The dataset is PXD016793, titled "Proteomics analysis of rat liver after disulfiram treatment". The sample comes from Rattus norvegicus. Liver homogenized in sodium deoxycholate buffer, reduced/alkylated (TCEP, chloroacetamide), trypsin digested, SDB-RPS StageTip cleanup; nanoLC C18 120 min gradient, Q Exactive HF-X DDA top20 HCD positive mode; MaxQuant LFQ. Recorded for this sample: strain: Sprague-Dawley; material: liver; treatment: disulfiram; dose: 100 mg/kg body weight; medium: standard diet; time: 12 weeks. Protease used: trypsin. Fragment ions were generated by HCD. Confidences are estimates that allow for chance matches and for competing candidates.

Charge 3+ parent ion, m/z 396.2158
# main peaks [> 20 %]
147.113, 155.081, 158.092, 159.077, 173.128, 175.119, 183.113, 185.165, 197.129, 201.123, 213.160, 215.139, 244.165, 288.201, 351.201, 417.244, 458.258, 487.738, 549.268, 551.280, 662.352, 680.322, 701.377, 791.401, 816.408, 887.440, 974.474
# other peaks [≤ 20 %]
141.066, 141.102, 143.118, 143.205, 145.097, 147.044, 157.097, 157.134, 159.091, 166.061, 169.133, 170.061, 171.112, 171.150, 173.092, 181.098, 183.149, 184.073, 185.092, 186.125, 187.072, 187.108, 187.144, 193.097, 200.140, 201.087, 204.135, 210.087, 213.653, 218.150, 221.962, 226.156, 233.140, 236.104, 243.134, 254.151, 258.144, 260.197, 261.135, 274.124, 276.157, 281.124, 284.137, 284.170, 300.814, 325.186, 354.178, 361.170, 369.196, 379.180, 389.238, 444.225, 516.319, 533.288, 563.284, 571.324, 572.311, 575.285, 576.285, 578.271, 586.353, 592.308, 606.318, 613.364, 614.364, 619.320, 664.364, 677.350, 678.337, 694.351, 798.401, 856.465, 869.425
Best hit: VLSADDKTN(-nh3)IK (0.75)
Measured neutral mass: 1185.626 Da
Peaks accounted for: 185.165 a(2), 147.113 y(1), 816.408 y(7), 458.258 y(4), 701.377 y(6), 887.440 y(8), 487.738 y(9)^2, 974.474 y(9), 351.201 y(6)^2, 213.160 b(2), 586.353 y(5), 798.401 y(7)-H2O, 444.225 y(8)^2, 869.425 y(8)-H2O, 260.197 y(2)